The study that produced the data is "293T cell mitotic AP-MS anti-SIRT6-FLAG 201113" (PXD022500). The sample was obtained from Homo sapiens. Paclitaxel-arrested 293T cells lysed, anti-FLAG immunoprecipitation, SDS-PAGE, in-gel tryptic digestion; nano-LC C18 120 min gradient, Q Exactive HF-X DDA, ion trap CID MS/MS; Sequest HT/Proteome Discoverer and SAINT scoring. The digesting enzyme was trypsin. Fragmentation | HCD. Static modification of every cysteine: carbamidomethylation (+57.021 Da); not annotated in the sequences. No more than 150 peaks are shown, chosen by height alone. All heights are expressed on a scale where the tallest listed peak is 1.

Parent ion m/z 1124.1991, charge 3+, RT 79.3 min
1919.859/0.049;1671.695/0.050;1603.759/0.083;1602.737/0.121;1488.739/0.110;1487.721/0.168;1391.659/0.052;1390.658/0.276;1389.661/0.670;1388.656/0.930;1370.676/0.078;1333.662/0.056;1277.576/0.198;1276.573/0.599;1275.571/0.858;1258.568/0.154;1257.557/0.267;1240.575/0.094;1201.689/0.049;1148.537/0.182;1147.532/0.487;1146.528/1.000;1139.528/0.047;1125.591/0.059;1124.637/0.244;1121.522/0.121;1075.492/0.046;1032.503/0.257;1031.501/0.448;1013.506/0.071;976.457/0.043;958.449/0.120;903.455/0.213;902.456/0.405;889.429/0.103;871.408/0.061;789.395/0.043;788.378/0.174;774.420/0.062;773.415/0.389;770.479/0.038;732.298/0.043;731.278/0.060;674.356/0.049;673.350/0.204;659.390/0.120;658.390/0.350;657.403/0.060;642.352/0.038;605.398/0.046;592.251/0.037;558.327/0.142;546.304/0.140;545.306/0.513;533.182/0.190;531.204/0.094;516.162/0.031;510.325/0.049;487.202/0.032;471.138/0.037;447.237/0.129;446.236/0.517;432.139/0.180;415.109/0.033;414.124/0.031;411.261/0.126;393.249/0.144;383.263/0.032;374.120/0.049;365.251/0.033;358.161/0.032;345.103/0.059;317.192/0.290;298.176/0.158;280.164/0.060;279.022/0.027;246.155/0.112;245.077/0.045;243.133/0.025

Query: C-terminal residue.
Arginine, written R.

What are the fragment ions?
1146.528: y10
1388.656: y12
1275.571: y11
1389.661: y12 isotope
1276.573: y11 isotope
446.236: y4
545.306: y5
1147.532: y10 isotope
1031.501: y9
902.456: y8
773.415: y7
658.390: y6
317.192: y3
1390.658: y12 2nd isotope
1257.557: y11-H2O
1032.503: y9 isotope
903.455: y8 isotope
1277.576: y11 2nd isotope
1148.537: y10 2nd isotope
432.139: int(SNDD)
1487.721: y13
298.176: int(PIS)
1258.568: y11-H2O isotope
558.327: int(PISLF)
546.304: y5 isotope
447.237: y4 isotope
411.261: int(IPIS)
1602.737: y14
659.390: y6 isotope
246.155: y2
774.420: y7 isotope
280.164: int(PIS-H2O)
345.103: int(NDD)
1333.662: b12-H2O
1391.659: y12 3rd isotope
510.325: b5
374.120: int(EDE)
605.398: b6-H2O
245.077: int(ED)
770.479: b7
358.161: int(LED)
487.202: int(LEDE)
243.133: int(LE)

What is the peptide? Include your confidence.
{"VIPISLFDDTSYTSNDDVLEDEEDIVEAAR": "secure, 99%"}

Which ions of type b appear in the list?
b5 and b7.

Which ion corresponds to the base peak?
The annotation at m/z 1146.528 is y10, which stands for the last 10 residues (DEEDIVEAAR), charge 1+.

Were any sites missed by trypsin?
Zero missed sites.